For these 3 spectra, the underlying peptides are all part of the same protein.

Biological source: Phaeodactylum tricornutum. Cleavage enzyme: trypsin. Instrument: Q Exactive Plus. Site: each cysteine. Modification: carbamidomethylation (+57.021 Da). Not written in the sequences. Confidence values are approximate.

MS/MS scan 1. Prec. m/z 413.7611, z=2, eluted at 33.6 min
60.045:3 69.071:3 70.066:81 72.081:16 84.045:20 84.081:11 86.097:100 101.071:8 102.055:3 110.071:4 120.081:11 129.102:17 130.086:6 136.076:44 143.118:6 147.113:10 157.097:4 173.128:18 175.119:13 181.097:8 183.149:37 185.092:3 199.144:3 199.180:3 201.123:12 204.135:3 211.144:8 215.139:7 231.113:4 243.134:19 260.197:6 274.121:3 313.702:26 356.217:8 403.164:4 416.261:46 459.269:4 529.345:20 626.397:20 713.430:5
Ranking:
1. ISPIGLAR | 0.99
Matched peaks:
60.045 3 S immonium
69.071 3 ?
70.066 81 P immonium
72.081 16 ?
84.045 20 ?
84.081 11 ?
86.097 100 L/I immonium
101.071 8 ?
102.055 3 ?
110.071 4 ?
120.081 11 ?
129.102 17 ?
130.086 6 ?
136.076 44 ?
143.118 6 ?
147.113 10 ?
157.097 4 int(SP-CO)
173.128 18 a2
175.119 13 y1
181.097 8 ?
183.149 37 int(PI-CO)
185.092 3 int(SP)
199.144 3 ?
199.180 3 ?
201.123 12 b2
204.135 3 ?
211.144 8 int(PI)
215.139 7 ?
231.113 4 ?
243.134 19 ?
260.197 6 ?
274.121 3 ?
313.702 26 y6^2+
356.217 8 ?
403.164 4 ?
416.261 46 y4
459.269 4 ?
529.345 20 y5
626.397 20 y6
713.430 5 y7

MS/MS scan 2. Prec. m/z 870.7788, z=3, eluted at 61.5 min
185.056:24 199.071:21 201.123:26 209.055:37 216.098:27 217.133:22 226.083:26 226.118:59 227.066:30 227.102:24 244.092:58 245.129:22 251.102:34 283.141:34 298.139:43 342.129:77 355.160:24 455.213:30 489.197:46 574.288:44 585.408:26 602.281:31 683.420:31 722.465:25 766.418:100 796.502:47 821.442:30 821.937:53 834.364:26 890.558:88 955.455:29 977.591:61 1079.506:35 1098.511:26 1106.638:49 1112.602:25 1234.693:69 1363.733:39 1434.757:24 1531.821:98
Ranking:
1. FPEDIYSVQPAEGAESPAHALLLR | 0.99
Matched peaks:
185.056 24 ?
199.071 21 ?
201.123 26 ?
209.055 37 ?
216.098 27 ?
217.133 22 a2
226.083 26 ?
226.118 59 int(QP)
227.066 30 ?
227.102 24 int(PE)
244.092 58 ?
245.129 22 b2
251.102 34 int(YS)
283.141 34 ?
298.139 43 int(PAE)
342.129 77 int(PED)
355.160 24 int(PAEG)
455.213 30 int(PEDI)
489.197 46 b4
574.288 44 a5
585.408 26 y5
602.281 31 b5
683.420 31 ?
722.465 25 y6
766.418 100 y15^2+
796.502 47 ?
821.442 30 y16-H2O^2+
821.937 53 y16-NH3^2+
834.364 26 b7-H2O
890.558 88 y8
955.455 29 ?
977.591 61 y9
1079.506 35 b9
1098.511 26 ?
1106.638 49 y10
1112.602 25 ?
1234.693 69 y12
1363.733 39 y13
1434.757 24 y14
1531.821 98 y15

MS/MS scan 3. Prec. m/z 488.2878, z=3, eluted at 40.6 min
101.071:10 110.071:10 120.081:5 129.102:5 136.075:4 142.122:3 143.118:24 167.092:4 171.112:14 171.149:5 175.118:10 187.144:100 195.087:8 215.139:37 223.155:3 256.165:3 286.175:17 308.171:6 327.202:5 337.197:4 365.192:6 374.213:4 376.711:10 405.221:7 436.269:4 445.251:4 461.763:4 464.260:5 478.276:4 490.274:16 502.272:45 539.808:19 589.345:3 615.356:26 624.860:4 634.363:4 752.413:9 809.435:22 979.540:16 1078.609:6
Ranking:
1. TLAVVGLGHIGAGAAR | 0.99
Matched peaks:
101.071 10 ?
110.071 10 H immonium
120.081 5 ?
129.102 5 ?
136.075 4 ?
142.122 3 ?
143.118 24 int(AV-CO)
167.092 4 int(GH-CO)
171.112 14 int(AV)
171.149 5 ?
175.118 10 y1
187.144 100 a2
195.087 8 int(GH)
215.139 37 b2
223.155 3 ?
256.165 3 int(VVG)
286.175 17 b3
308.171 6 int(LGH)
327.202 5 int(AVVG)
337.197 4 ?
365.192 6 int(GLGH)
374.213 4 y4
376.711 10 y8^2+
405.221 7 y9^2+
436.269 4 ?
445.251 4 y5
461.763 4 y10^2+
464.260 5 ?
478.276 4 ?
490.274 16 y11^2+
502.272 45 y6
539.808 19 y12^2+
589.345 3 y13^2+
615.356 26 y7
624.860 4 y14^2+
634.363 4 ?
752.413 9 y8
809.435 22 y9
979.540 16 y11
1078.609 6 y12

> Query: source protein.
phosphoglycerate dehydrogenase (PTTT1_LOCUS38506, A0A8J9SD13).

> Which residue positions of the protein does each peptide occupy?
ISPIGLAR (60-67), FPEDIYSVQPAEGAESPAHALLLR (68-91), TLAVVGLGHIGAGAAR (191-206).

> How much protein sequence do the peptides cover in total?
48 of the 472 residues, or 10%.